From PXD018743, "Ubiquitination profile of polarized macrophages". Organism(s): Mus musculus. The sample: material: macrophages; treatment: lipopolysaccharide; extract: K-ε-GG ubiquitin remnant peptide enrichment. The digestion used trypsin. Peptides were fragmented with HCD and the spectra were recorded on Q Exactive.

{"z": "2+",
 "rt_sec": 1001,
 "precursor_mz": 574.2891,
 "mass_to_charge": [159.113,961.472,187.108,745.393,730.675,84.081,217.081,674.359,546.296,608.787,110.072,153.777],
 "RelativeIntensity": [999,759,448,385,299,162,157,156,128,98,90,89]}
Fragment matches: {"159.113": "a2", "187.108": "b2", "217.081": "int(SE)", "546.296": "y3", "674.359": "y4", "745.393": "y5", "961.472": "y7"}
Peptide: SVSEAQEK(gg)R
Match probability: 0.99
Mods: a diglycine remnant of ubiquitin on K8
Molecular formula: C45H78N16O19
Monoisotopic mass: 1146.5629 Da
Cleavages seen: 4 of 8
Protein match: TBC1 domain family member 15 (Tbc1d15, Q9CXF4)
Species: Mus musculus
Observed mass: 1146.564 Da